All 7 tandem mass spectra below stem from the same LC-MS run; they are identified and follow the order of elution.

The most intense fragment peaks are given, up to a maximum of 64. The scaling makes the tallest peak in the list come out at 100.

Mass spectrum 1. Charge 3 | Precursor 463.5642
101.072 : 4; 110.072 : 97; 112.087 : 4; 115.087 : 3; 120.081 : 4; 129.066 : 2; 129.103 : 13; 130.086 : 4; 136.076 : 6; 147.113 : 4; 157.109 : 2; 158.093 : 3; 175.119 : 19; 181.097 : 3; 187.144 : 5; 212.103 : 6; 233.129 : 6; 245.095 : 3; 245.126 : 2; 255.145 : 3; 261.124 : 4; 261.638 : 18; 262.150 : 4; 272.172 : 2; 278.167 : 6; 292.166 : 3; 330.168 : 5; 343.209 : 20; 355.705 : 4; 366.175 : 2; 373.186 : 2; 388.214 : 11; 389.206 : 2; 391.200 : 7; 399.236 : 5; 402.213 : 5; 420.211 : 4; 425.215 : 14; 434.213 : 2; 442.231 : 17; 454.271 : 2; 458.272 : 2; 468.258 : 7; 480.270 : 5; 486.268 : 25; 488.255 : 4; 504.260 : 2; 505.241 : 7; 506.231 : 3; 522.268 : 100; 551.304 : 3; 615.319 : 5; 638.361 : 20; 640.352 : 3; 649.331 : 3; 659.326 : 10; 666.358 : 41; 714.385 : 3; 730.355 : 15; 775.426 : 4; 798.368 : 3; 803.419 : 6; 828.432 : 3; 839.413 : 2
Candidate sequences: {"RIESPM[Oxidation]HPYSR": 0.99}
Matched peaks:
101.072 : 4 "?"; 110.072 : 97 "Imm-H"; 112.087 : 4 "Imm-R-NH3"; 115.087 : 3 "?"; 120.081 : 4 "?"; 129.066 : 2 "?"; 129.103 : 13 "?"; 130.086 : 4 "?"; 136.076 : 6 "Imm-Y"; 147.113 : 4 "?"; 157.109 : 2 "y1-H2O"; 158.093 : 3 "y1-NH3"; 175.119 : 19 "y1"; 181.097 : 3 "?"; 187.144 : 5 "?"; 212.103 : 6 "?"; 233.129 : 6 "internal PY-CO"; 245.095 : 3 "internal PM[Oxidation]"; 245.126 : 2 "y2-NH3"; 255.145 : 3 "?"; 261.124 : 4 "internal PY"; 261.638 : 18 "y4²⁺"; 262.150 : 4 "y2"; 272.172 : 2 "?"; 278.167 : 6 "?"; 292.166 : 3 "b5²⁺"; 330.168 : 5 "y5²⁺"; 343.209 : 20 "?"; 355.705 : 4 "?"; 366.175 : 2 "?"; 373.186 : 2 "?"; 388.214 : 11 "?"; 389.206 : 2 "?"; 391.200 : 7 "?"; 399.236 : 5 "b3"; 402.213 : 5 "?"; 420.211 : 4 "?"; 425.215 : 14 "y3"; 434.213 : 2 "b7²⁺"; 442.231 : 17 "parent-CH4SO³⁺"; 454.271 : 2 "?"; 458.272 : 2 "a4"; 468.258 : 7 "b4-H2O"; 480.270 : 5 "?"; 486.268 : 25 "b4"; 488.255 : 4 "?"; 504.260 : 2 "y4-H2O"; 505.241 : 7 "y4-NH3"; 506.231 : 3 "?"; 522.268 : 100 "y4"; 551.304 : 3 "?"; 615.319 : 5 "?"; 638.361 : 20 "?"; 640.352 : 3 "?"; 649.331 : 3 "?"; 659.326 : 10 "y5"; 666.358 : 41 "b6-CH4SO"; 714.385 : 3 "?"; 730.355 : 15 "b6"; 775.426 : 4 "?"; 798.368 : 3 "?"; 803.419 : 6 "b7-CH4SO"; 828.432 : 3 "?"; 839.413 : 2 "y7-CH4SO"
Probably mixed in: KFDPM[Oxidation]GQQTC[Carbamidomethyl]SAHPAR (4+), giving 343.209 [y3] | 391.200 [b3] | 480.270 [y4] | 488.255 [b4] | 551.304 [y5] | 798.368 [y7]

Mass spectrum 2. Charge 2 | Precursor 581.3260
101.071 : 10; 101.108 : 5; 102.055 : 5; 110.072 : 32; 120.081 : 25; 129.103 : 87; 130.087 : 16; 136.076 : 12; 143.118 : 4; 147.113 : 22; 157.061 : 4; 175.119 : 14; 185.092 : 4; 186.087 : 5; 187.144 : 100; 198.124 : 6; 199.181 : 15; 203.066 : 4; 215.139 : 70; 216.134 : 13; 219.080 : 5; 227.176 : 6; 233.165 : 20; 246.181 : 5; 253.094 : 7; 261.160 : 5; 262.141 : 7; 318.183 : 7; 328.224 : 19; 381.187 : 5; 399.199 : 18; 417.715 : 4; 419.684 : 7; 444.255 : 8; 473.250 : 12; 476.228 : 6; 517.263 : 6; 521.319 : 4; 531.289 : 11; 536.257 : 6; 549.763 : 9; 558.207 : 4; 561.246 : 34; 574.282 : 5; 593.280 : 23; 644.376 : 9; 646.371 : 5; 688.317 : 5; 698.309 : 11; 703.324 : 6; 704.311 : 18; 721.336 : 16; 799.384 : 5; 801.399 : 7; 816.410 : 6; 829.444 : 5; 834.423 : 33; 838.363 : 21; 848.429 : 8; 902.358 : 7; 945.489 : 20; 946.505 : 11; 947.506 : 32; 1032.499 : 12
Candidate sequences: {"TLLLQGHHDK": 0.99}
Matched peaks:
101.071 : 10 "Imm-Q"; 101.108 : 5 "Imm-K"; 102.055 : 5 "?"; 110.072 : 32 "Imm-H"; 120.081 : 25 "?"; 129.103 : 87 "y1-H2O"; 130.087 : 16 "y1-NH3"; 136.076 : 12 "?"; 143.118 : 4 "?"; 147.113 : 22 "y1"; 157.061 : 4 "?"; 175.119 : 14 "?"; 185.092 : 4 "?"; 186.087 : 5 "internal QG"; 187.144 : 100 "a2"; 198.124 : 6 "?"; 199.181 : 15 "internal LL-CO"; 203.066 : 4 "?"; 215.139 : 70 "b2"; 216.134 : 13 "?"; 219.080 : 5 "?"; 227.176 : 6 "internal LL"; 233.165 : 20 "?"; 246.181 : 5 "?"; 253.094 : 7 "internal HD"; 261.160 : 5 "?"; 262.141 : 7 "y2"; 318.183 : 7 "?"; 328.224 : 19 "b3"; 381.187 : 5 "y3-H2O"; 399.199 : 18 "y3"; 417.715 : 4 "y7²⁺"; 419.684 : 7 "?"; 444.255 : 8 "?"; 473.250 : 12 "?"; 476.228 : 6 "?"; 517.263 : 6 "?"; 521.319 : 4 "?"; 531.289 : 11 "?"; 536.257 : 6 "y4"; 549.763 : 9 "?"; 558.207 : 4 "?"; 561.246 : 34 "?"; 574.282 : 5 "?"; 593.280 : 23 "y5"; 644.376 : 9 "?"; 646.371 : 5 "?"; 688.317 : 5 "?"; 698.309 : 11 "?"; 703.324 : 6 "y6-H2O"; 704.311 : 18 "y6-NH3"; 721.336 : 16 "y6"; 799.384 : 5 "?"; 801.399 : 7 "?"; 816.410 : 6 "y7-H2O"; 829.444 : 5 "?"; 834.423 : 33 "y7"; 838.363 : 21 "?"; 848.429 : 8 "?"; 902.358 : 7 "?"; 945.489 : 20 "?"; 946.505 : 11 "?"; 947.506 : 32 "y8"; 1032.499 : 12 "?"

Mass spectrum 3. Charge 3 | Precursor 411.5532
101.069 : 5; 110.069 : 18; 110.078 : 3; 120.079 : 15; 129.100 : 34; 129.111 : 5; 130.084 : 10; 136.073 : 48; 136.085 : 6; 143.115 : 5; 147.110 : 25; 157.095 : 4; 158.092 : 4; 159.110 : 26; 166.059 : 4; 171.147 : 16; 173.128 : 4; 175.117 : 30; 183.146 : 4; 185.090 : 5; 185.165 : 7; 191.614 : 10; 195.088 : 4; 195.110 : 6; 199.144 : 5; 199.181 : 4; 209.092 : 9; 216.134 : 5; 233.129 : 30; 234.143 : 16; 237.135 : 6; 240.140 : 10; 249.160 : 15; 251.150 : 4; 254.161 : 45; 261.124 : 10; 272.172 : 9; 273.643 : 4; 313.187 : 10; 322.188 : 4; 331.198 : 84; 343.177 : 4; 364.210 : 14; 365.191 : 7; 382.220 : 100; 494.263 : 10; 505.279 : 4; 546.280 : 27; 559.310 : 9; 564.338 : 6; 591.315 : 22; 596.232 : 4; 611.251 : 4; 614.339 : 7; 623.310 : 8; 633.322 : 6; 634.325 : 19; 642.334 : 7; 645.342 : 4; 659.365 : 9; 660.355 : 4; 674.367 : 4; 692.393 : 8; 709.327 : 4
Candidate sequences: {"RPQPYPYPSK": 0.99}
Matched peaks:
101.069 : 5 "?"; 110.069 : 18 "?"; 110.078 : 3 "?"; 120.079 : 15 "?"; 129.100 : 34 "?"; 129.111 : 5 "?"; 130.084 : 10 "y1-NH3"; 136.073 : 48 "Imm-Y"; 136.085 : 6 "?"; 143.115 : 5 "?"; 147.110 : 25 "y1"; 157.095 : 4 "y3-H2O²⁺"; 158.092 : 4 "?"; 159.110 : 26 "?"; 166.059 : 4 "?"; 171.147 : 16 "?"; 173.128 : 4 "?"; 175.117 : 30 "?"; 183.146 : 4 "?"; 185.090 : 5 "?"; 185.165 : 7 "?"; 191.614 : 10 "b3²⁺"; 195.088 : 4 "?"; 195.110 : 6 "?"; 199.144 : 5 "?"; 199.181 : 4 "?"; 209.092 : 9 "?"; 216.134 : 5 "y2-H2O"; 233.129 : 30 "internal PY-CO"; 234.143 : 16 "y2"; 237.135 : 6 "b2-NH3"; 240.140 : 10 "b4²⁺"; 249.160 : 15 "?"; 251.150 : 4 "?"; 254.161 : 45 "b2"; 261.124 : 10 "internal PY"; 272.172 : 9 "?"; 273.643 : 4 "?"; 313.187 : 10 "y3-H2O"; 322.188 : 4 "?"; 331.198 : 84 "y3"; 343.177 : 4 "?"; 364.210 : 14 "b3-H2O"; 365.191 : 7 "b3-NH3"; 382.220 : 100 "b3"; 494.263 : 10 "y4"; 505.279 : 4 "?"; 546.280 : 27 "?"; 559.310 : 9 "?"; 564.338 : 6 "?"; 591.315 : 22 "y5"; 596.232 : 4 "?"; 611.251 : 4 "?"; 614.339 : 7 "a5"; 623.310 : 8 "?"; 633.322 : 6 "?"; 634.325 : 19 "?"; 642.334 : 7 "b5"; 645.342 : 4 "?"; 659.365 : 9 "?"; 660.355 : 4 "?"; 674.367 : 4 "?"; 692.393 : 8 "?"; 709.327 : 4 "?"

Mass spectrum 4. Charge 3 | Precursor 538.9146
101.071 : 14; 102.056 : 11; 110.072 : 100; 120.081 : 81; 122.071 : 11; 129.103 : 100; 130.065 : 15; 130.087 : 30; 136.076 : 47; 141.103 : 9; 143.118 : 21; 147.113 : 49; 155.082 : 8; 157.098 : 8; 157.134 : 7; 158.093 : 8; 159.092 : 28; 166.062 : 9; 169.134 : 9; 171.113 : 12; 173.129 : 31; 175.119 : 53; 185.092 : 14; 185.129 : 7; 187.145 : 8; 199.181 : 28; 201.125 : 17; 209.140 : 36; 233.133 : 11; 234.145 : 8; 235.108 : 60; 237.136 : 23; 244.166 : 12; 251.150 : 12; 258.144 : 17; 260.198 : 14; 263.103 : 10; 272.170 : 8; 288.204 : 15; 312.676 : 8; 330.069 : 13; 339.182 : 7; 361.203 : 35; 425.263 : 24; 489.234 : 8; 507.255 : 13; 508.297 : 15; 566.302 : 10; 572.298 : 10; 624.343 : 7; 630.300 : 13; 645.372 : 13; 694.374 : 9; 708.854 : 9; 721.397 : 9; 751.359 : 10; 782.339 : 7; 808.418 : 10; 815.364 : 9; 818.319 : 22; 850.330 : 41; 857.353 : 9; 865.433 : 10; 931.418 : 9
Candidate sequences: {"HVM[Oxidation]SNTGNWM[Oxidation]HIR": 0.99}
Matched peaks:
101.071 : 14 "?"; 102.056 : 11 "?"; 110.072 : 100 "Imm-H"; 120.081 : 81 "?"; 122.071 : 11 "?"; 129.103 : 100 "?"; 130.065 : 15 "?"; 130.087 : 30 "?"; 136.076 : 47 "?"; 141.103 : 9 "?"; 143.118 : 21 "?"; 147.113 : 49 "?"; 155.082 : 8 "?"; 157.098 : 8 "?"; 157.134 : 7 "?"; 158.093 : 8 "y1-NH3"; 159.092 : 28 "Imm-W"; 166.062 : 9 "?"; 169.134 : 9 "?"; 171.113 : 12 "?"; 173.129 : 31 "?"; 175.119 : 53 "y1"; 185.092 : 14 "?"; 185.129 : 7 "?"; 187.145 : 8 "?"; 199.181 : 28 "?"; 201.125 : 17 "?"; 209.140 : 36 "a2"; 233.133 : 11 "?"; 234.145 : 8 "?"; 235.108 : 60 "?"; 237.136 : 23 "b2"; 244.166 : 12 "?"; 251.150 : 12 "?"; 258.144 : 17 "?"; 260.198 : 14 "?"; 263.103 : 10 "?"; 272.170 : 8 "?"; 288.204 : 15 "y2"; 312.676 : 8 "?"; 330.069 : 13 "?"; 339.182 : 7 "?"; 361.203 : 35 "?"; 425.263 : 24 "y3"; 489.234 : 8 "?"; 507.255 : 13 "?"; 508.297 : 15 "y4-CH4SO"; 566.302 : 10 "?"; 572.298 : 10 "y4"; 624.343 : 7 "?"; 630.300 : 13 "?"; 645.372 : 13 "?"; 694.374 : 9 "?"; 708.854 : 9 "?"; 721.397 : 9 "?"; 751.359 : 10 "?"; 782.339 : 7 "?"; 808.418 : 10 "y6-CH4SO"; 815.364 : 9 "?"; 818.319 : 22 "?"; 850.330 : 41 "?"; 857.353 : 9 "b8"; 865.433 : 10 "?"; 931.418 : 9 "?"

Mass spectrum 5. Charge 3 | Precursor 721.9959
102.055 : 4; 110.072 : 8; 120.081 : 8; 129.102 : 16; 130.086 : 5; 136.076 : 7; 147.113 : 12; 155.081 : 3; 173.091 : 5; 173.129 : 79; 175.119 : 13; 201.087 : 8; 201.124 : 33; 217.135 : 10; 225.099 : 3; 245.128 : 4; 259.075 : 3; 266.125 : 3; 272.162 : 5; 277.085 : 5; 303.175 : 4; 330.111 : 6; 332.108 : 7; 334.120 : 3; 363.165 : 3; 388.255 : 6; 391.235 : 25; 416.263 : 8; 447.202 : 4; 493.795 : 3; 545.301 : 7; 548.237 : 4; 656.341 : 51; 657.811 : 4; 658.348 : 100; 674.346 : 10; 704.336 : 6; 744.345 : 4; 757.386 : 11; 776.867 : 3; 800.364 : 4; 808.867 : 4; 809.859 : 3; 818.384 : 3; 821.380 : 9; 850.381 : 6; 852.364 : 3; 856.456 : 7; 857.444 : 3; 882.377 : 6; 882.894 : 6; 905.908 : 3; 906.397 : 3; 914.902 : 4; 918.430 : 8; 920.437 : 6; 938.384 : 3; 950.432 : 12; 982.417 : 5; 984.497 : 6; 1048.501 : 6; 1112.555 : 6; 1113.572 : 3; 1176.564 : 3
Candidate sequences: {"SLAEM[Oxidation]ESSHQQVM[Oxidation]EELQR": 0.99}
Matched peaks:
102.055 : 4 "Imm-E"; 110.072 : 8 "Imm-H"; 120.081 : 8 "?"; 129.102 : 16 "?"; 130.086 : 5 "?"; 136.076 : 7 "?"; 147.113 : 12 "?"; 155.081 : 3 "?"; 173.091 : 5 "internal AE-CO"; 173.129 : 79 "a2"; 175.119 : 13 "y1"; 201.087 : 8 "internal AE"; 201.124 : 33 "b2"; 217.135 : 10 "?"; 225.099 : 3 "internal SH"; 245.128 : 4 "?"; 259.075 : 3 "internal EM[Oxidation]-H2O"; 266.125 : 3 "internal HQ"; 272.162 : 5 "b3"; 277.085 : 5 "internal EM[Oxidation]"; 303.175 : 4 "y2"; 330.111 : 6 "?"; 332.108 : 7 "?"; 334.120 : 3 "?"; 363.165 : 3 "?"; 388.255 : 6 "?"; 391.235 : 25 "?"; 416.263 : 8 "y3"; 447.202 : 4 "?"; 493.795 : 3 "?"; 545.301 : 7 "y4"; 548.237 : 4 "b5"; 656.341 : 51 "y5-H2O"; 657.811 : 4 "?"; 658.348 : 100 "?"; 674.346 : 10 "y5"; 704.336 : 6 "?"; 744.345 : 4 "y12²⁺"; 757.386 : 11 "y6-CH4SO"; 776.867 : 3 "y13-CH4SO²⁺"; 800.364 : 4 "y13-NH3²⁺"; 808.867 : 4 "y13²⁺"; 809.859 : 3 "?"; 818.384 : 3 "?"; 821.380 : 9 "y6"; 850.381 : 6 "y14-CH4SO²⁺"; 852.364 : 3 "?"; 856.456 : 7 "?"; 857.444 : 3 "?"; 882.377 : 6 "y14²⁺"; 882.894 : 6 "?"; 905.908 : 3 "?"; 906.397 : 3 "?"; 914.902 : 4 "?"; 918.430 : 8 "?"; 920.437 : 6 "y7"; 938.384 : 3 "y15-NH3²⁺"; 950.432 : 12 "y16-CH4SO²⁺"; 982.417 : 5 "y16²⁺"; 984.497 : 6 "?"; 1048.501 : 6 "y8"; 1112.555 : 6 "?"; 1113.572 : 3 "?"; 1176.564 : 3 "y9"

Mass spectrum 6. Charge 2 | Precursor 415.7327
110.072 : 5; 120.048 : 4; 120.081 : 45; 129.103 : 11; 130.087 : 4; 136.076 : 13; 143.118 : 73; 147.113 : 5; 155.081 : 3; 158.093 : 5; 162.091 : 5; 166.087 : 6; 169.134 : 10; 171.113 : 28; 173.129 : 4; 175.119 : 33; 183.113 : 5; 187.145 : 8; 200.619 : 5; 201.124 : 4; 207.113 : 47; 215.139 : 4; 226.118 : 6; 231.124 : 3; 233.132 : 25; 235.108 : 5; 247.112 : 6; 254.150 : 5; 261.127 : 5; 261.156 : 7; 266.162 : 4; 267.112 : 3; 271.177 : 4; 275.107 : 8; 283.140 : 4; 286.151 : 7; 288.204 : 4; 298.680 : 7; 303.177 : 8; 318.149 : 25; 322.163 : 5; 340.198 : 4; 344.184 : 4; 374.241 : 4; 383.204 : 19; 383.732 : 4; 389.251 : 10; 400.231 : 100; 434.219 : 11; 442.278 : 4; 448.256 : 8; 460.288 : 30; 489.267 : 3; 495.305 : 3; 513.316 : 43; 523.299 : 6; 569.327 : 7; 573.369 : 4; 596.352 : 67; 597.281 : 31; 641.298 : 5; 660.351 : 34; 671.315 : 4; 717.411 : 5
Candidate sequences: {"AVM[Oxidation]LPGAR": 0.99}
Matched peaks:
110.072 : 5 "?"; 120.048 : 4 "?"; 120.081 : 45 "?"; 129.103 : 11 "?"; 130.087 : 4 "?"; 136.076 : 13 "?"; 143.118 : 73 "a2"; 147.113 : 5 "?"; 155.081 : 3 "internal PG"; 158.093 : 5 "y1-NH3"; 162.091 : 5 "?"; 166.087 : 6 "?"; 169.134 : 10 "?"; 171.113 : 28 "b2"; 173.129 : 4 "?"; 175.119 : 33 "y1"; 183.113 : 5 "?"; 187.145 : 8 "?"; 200.619 : 5 "y4²⁺"; 201.124 : 4 "?"; 207.113 : 47 "?"; 215.139 : 4 "?"; 226.118 : 6 "internal PGA"; 231.124 : 3 "?"; 233.132 : 25 "internal M[Oxidation]L-CO"; 235.108 : 5 "?"; 247.112 : 6 "internal VM[Oxidation]"; 254.150 : 5 "b3-CH4SO"; 261.127 : 5 "internal M[Oxidation]L"; 261.156 : 7 "?"; 266.162 : 4 "?"; 267.112 : 3 "?"; 271.177 : 4 "?"; 275.107 : 8 "?"; 283.140 : 4 "?"; 286.151 : 7 "y3-NH3"; 288.204 : 4 "?"; 298.680 : 7 "?"; 303.177 : 8 "y3"; 318.149 : 25 "b3"; 322.163 : 5 "y6-NH3²⁺"; 340.198 : 4 "?"; 344.184 : 4 "?"; 374.241 : 4 "?"; 383.204 : 19 "y4-NH3"; 383.732 : 4 "parent-CH4SO²⁺"; 389.251 : 10 "?"; 400.231 : 100 "y4"; 434.219 : 11 "?"; 442.278 : 4 "?"; 448.256 : 8 "?"; 460.288 : 30 "?"; 489.267 : 3 "?"; 495.305 : 3 "?"; 513.316 : 43 "y5"; 523.299 : 6 "?"; 569.327 : 7 "?"; 573.369 : 4 "?"; 596.352 : 67 "y6-CH4SO"; 597.281 : 31 "?"; 641.298 : 5 "?"; 660.351 : 34 "y6"; 671.315 : 4 "?"; 717.411 : 5 "?"

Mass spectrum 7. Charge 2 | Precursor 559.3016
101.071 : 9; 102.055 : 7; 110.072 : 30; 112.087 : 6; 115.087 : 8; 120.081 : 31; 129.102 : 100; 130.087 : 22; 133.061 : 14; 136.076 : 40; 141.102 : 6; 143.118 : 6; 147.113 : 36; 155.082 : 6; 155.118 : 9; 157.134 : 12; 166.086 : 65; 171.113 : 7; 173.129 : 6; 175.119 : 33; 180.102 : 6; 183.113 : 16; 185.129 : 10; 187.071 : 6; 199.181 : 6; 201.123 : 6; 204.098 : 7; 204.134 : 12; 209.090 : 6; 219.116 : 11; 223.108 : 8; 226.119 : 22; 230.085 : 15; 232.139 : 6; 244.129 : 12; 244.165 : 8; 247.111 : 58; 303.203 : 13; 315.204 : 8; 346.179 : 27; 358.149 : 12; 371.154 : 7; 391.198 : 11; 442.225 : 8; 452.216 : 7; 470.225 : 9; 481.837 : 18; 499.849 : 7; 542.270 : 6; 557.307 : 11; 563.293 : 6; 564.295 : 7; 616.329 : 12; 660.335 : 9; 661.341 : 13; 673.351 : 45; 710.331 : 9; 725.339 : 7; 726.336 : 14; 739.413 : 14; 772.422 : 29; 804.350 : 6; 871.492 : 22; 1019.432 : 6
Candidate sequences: {"VM[Oxidation]VVGPTDVGK": 0.99}
Matched peaks:
101.071 : 9 "?"; 102.055 : 7 "?"; 110.072 : 30 "?"; 112.087 : 6 "?"; 115.087 : 8 "?"; 120.081 : 31 "?"; 129.102 : 100 "y1-H2O"; 130.087 : 22 "y1-NH3"; 133.061 : 14 "?"; 136.076 : 40 "?"; 141.102 : 6 "?"; 143.118 : 6 "?"; 147.113 : 36 "y1"; 155.082 : 6 "?"; 155.118 : 9 "?"; 157.134 : 12 "?"; 166.086 : 65 "?"; 171.113 : 7 "?"; 173.129 : 6 "?"; 175.119 : 33 "?"; 180.102 : 6 "?"; 183.113 : 16 "b2-CH4SO"; 185.129 : 10 "?"; 187.071 : 6 "?"; 199.181 : 6 "?"; 201.123 : 6 "?"; 204.098 : 7 "?"; 204.134 : 12 "y2"; 209.090 : 6 "?"; 219.116 : 11 "a2"; 223.108 : 8 "?"; 226.119 : 22 "?"; 230.085 : 15 "?"; 232.139 : 6 "?"; 244.129 : 12 "?"; 244.165 : 8 "?"; 247.111 : 58 "b2"; 303.203 : 13 "y3"; 315.204 : 8 "?"; 346.179 : 27 "b3"; 358.149 : 12 "?"; 371.154 : 7 "internal GPTD"; 391.198 : 11 "?"; 442.225 : 8 "?"; 452.216 : 7 "?"; 470.225 : 9 "internal PTDVG"; 481.837 : 18 "?"; 499.849 : 7 "?"; 542.270 : 6 "?"; 557.307 : 11 "?"; 563.293 : 6 "?"; 564.295 : 7 "?"; 616.329 : 12 "y6"; 660.335 : 9 "?"; 661.341 : 13 "?"; 673.351 : 45 "y7"; 710.331 : 9 "?"; 725.339 : 7 "?"; 726.336 : 14 "?"; 739.413 : 14 "?"; 772.422 : 29 "y8"; 804.350 : 6 "?"; 871.492 : 22 "y9"; 1019.432 : 6 "?"

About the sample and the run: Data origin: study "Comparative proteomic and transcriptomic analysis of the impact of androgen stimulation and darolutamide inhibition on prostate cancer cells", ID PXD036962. The origin of the sample is Homo sapiens. Sample details: strain: VCaP; material: prostate cancer cell line. The digestion used trypsin. Which instrument and fragmentation? Q Exactive Plus and HCD.